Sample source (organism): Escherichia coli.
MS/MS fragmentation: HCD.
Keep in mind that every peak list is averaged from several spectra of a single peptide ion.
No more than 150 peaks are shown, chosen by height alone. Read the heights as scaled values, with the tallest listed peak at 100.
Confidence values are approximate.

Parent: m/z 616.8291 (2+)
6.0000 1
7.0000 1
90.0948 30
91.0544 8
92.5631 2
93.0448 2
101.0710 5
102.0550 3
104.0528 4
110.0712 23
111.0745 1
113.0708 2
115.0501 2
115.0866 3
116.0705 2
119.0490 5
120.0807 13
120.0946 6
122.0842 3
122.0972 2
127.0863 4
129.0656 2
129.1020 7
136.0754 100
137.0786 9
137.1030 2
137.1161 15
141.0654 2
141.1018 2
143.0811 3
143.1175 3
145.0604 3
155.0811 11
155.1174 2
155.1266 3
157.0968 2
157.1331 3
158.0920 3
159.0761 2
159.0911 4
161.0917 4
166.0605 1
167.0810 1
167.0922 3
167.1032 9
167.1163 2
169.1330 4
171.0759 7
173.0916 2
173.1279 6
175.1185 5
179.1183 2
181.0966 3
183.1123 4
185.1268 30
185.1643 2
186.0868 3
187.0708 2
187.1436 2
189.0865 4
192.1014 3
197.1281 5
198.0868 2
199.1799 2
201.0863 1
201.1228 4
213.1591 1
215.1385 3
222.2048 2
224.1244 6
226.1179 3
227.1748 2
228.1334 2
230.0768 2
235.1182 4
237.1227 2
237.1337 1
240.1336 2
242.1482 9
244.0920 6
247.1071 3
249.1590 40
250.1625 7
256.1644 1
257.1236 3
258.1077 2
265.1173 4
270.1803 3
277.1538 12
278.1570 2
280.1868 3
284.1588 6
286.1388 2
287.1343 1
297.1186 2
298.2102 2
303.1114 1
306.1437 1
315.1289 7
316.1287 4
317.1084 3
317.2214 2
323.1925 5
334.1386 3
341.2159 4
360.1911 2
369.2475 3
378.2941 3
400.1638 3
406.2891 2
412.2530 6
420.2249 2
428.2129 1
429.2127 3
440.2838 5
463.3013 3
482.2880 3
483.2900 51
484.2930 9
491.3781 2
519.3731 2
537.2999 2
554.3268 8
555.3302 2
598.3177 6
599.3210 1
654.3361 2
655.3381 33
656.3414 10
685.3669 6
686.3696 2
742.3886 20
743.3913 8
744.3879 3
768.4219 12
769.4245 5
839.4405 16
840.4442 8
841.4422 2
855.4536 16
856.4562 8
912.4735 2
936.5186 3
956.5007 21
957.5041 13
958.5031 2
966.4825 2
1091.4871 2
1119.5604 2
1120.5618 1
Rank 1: LYTSLGDAAVGR[Label:13C(6)15N(4)], probability 0.99
PTMs: a heavy SILAC label on R12 | Molecular formula: C47[13C]6H87N11[15N]4O18 | Backbone bonds with an ion: 11 of 11 | Protein's organism: Escherichia coli
Labelled peaks: 115.0866: internal AA-CO, 129.1020: internal VG-CO, 136.0754: imm Y, 137.0786: imm Y 13C, 143.0811: internal AA, 157.0968: internal VG, 159.0761: internal DA-CO, 161.0917: internal TS-CO, 167.1163: y1-H2O, 171.0759: internal TS-H2O, 173.1279: internal SL-CO, 183.1123: internal SL-H2O, 185.1268: y1, 187.0708: internal DA, 189.0865: internal TS, 201.1228: internal SL, 228.1334: internal AVG, 237.1227: internal YT-CO, 242.1482: y2, 244.0920: internal GDA, 247.1071: internal YT-H2O, 249.1590: a2, 250.1625: a2 13C, 258.1077: internal DAA, 265.1173: internal YT, 277.1538: b2, 278.1570: b2 13C, 286.1388: internal LGD, 315.1289: internal GDAA, 341.2159: y3, 360.1911: b3-H2O, 412.2530: y4, 483.2900: y5, 484.2930: y5 13C, 598.3177: y6, 599.3210: y6 13C, 655.3381: y7, 656.3414: y7 13C, 768.4219: y8, 769.4245: y8 13C, 855.4536: y9, 856.4562: y9 13C, 956.5007: y10, 957.5041: y10 13C, 958.5031: y10 13C2, 1119.5604: y11, 1120.5618: y11 13C